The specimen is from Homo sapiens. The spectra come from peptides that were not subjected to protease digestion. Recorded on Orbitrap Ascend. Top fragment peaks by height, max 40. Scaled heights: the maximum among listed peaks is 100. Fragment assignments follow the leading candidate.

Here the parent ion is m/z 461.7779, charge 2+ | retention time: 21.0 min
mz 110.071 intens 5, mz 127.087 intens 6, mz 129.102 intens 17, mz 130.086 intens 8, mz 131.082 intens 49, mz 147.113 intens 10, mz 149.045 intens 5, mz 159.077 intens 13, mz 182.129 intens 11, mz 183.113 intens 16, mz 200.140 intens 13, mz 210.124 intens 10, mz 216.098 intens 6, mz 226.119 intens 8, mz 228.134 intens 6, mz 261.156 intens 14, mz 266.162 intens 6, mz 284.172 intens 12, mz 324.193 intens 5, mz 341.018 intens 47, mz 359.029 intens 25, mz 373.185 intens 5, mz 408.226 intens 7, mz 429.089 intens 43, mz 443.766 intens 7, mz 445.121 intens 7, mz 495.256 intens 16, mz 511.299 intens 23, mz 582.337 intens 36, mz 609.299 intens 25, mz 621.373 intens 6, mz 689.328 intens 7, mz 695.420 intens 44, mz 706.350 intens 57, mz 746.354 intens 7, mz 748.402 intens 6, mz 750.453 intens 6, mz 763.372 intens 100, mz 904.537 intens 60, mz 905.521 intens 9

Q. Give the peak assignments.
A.
m/z 147.113: y1
m/z 284.172: y2
m/z 511.299: y5
m/z 582.337: y6
m/z 695.420: y7
m/z 228.134: b2
m/z 129.102: y1-H2O
m/z 130.086: y1-NH3
m/z 266.162: y2-H2O
m/z 210.124: b2-H2O
m/z 324.193: b3-NH3
m/z 621.373: b7-H2O
m/z 200.140: a2
m/z 110.071: H immonium

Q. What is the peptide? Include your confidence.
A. QVIAGAVHK
Match confidence: near certain, 99%
Could also be: none found
Likely also present: SAGPNSFNK, 2+, precursor 461.23. Ions: b2 159.077, b3 216.098, y2 261.156, y3 408.226, y4 495.256, y5 609.299, y6 706.350, y7 763.372